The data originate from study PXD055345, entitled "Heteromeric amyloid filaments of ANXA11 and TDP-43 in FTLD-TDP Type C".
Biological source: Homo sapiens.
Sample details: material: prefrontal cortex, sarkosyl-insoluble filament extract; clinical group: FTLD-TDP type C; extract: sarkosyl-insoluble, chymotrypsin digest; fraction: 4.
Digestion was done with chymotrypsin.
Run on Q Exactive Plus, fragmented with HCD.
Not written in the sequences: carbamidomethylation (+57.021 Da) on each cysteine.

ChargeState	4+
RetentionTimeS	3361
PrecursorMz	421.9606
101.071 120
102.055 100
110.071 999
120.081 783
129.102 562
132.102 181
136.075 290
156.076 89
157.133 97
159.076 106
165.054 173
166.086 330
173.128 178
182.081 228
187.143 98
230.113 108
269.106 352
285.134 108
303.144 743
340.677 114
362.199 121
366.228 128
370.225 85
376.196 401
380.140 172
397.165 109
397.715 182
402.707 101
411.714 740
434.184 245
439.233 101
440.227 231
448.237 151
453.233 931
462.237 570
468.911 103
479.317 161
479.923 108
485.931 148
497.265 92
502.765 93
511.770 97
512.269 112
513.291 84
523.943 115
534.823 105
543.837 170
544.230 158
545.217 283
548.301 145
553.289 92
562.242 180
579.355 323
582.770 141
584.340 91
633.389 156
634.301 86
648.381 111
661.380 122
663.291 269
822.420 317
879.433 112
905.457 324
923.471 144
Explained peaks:
m/z 110.071: imm H
m/z 453.233: b9-18^2
m/z 120.081: imm F
m/z 303.144: y2
m/z 411.714: b8^2
m/z 462.237: b9^2
m/z 376.196: b7^2
m/z 269.106: internal MH
m/z 166.086: y1
m/z 905.457: b9-18
m/z 822.420: b8
m/z 545.217: y4-17
m/z 663.291: y5
m/z 434.184: y3
m/z 562.242: y4
m/z 544.230: y4-18
m/z 923.471: b9
m/z 101.071: imm Q
m/z 340.677: b6^2
m/z 512.269: b10^2 M+1
m/z 397.165: internal QMH
m/z 230.113: internal TQ
m/z 285.134: y2-18
m/z 159.076: b2
m/z 402.707: b8-18^2
m/z 511.770: b10^2
m/z 502.765: b10-18^2
m/z 553.289: b11-18^2
Peptide candidates:
* TGLHRDAATVTQMHF 0.99
Monoisotopic mass: 1683.8151 Da | Intensity explained: 62% | Bonds covered: 10 of 14 | From protein: Lethal(2) giant larvae protein homolog 1 (LLGL1, Q15334) | Location: 69-83 | Taxon: Homo sapiens | Neutral mass: 1683.813 Da